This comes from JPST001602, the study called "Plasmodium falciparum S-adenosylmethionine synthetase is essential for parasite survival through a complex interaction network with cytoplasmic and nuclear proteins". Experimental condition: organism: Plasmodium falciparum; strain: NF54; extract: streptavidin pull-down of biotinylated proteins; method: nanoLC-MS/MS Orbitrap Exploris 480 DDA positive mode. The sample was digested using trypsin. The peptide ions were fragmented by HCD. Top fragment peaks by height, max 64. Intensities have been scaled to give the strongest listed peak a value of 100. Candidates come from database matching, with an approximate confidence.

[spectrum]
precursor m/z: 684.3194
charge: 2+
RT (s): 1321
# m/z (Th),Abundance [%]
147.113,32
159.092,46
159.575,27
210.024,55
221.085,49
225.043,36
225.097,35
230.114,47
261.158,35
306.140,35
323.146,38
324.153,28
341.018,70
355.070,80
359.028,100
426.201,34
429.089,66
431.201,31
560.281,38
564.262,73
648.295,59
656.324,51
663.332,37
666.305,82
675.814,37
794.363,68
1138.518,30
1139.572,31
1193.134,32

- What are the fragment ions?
  y1 at 147.113, b2 at 230.114, y3 at 261.158, b4-17 at 426.201, y6 at 564.262, y7 at 663.332, precursor-17^2 at 675.814, y8 at 794.363, y11 at 1138.518

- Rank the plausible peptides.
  {"QTVNMMVSTDGGK": 0.99}

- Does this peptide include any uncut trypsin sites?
  No.